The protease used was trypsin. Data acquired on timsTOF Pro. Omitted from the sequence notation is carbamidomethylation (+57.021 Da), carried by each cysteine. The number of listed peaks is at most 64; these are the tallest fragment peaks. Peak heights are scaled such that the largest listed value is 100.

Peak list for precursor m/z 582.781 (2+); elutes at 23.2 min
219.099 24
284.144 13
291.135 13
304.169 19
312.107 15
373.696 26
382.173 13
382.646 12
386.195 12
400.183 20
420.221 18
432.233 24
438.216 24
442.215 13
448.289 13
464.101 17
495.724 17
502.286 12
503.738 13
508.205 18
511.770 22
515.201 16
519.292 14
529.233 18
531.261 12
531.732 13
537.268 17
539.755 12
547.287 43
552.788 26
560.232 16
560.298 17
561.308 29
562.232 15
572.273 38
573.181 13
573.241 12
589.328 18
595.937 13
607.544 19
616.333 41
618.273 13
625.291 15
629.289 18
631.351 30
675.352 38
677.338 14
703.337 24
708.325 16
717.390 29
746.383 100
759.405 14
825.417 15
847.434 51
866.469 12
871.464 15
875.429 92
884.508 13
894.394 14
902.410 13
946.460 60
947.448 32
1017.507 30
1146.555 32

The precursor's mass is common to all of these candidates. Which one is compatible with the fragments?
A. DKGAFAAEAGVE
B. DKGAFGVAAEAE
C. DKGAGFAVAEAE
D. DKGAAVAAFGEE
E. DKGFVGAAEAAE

E
Matched b and y fragment ions: 1 for A, 6 for B, 5 for C, 1 for D and 10 for E.

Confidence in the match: secure
Fragment annotation: y2+ 219.099, int. GFV 304.169, b8++ 373.696, b9++ 438.216, a5+ 519.292, b5+ 547.287, y7+ 618.273, b7+ 675.352, b8+ 746.383, a9+ 847.434, b9+ 875.429, b10+ 946.460, b11+ 1017.507